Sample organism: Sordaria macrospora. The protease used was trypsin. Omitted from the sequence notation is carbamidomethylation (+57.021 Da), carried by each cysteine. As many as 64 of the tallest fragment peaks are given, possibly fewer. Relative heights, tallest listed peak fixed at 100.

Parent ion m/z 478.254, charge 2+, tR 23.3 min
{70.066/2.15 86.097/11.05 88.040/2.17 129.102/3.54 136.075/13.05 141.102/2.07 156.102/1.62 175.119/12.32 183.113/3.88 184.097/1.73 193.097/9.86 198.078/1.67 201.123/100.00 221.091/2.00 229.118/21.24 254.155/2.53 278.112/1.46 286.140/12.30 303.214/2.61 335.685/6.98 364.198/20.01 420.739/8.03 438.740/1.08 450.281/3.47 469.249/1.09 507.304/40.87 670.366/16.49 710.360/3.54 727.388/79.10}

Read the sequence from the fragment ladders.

Neutral precursor mass: 954.493 Da, from m/z 478.254 at charge 2+.

We read the y series from the C-terminus, starting from water plus a proton (19.018):
y1 175.119: +156.101 = R
y2 303.214: +128.095 = K
y3 450.281: +147.067 = F
y4 507.304: +57.023 = G
y5 670.366: +163.062 = Y
y6 727.388: +57.022 = G
From: last y ion; to: whole peptide (MH+); difference: 228.11 = a gap consistent with D + L/I, or E + V, or M + P

The b-ion series, read from the N-terminus, with a start of 1.007 (one proton):
b2 229.118: +228.111 = a gap consistent with D + L/I, or E + V, or M + P
b3 286.140: +57.022 = G

Together the steps give <gap 228.111>GYGFKR, with each open stretch written as its mass.

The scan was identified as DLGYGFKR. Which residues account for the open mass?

228.111 = DL (calculated 228.111)
Calculated mass 954.492 Da; observed 954.493 Da.

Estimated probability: 99%
Explained peaks:
201.123: a2
727.388: y6
507.304: y4
229.118: b2
364.198: y6 2+
670.366: y5
136.075: imm(Y)
175.119: y1
286.140: b3
86.097: imm(L/I)
193.097: internal-GY-CO
420.739: y7 2+
335.685: y5 2+
710.360: y6-NH3
450.281: y3
303.214: y2
254.155: y4 2+
88.040: a1
221.091: internal-GY
278.112: internal-GYG
469.249: parent-H2O 2+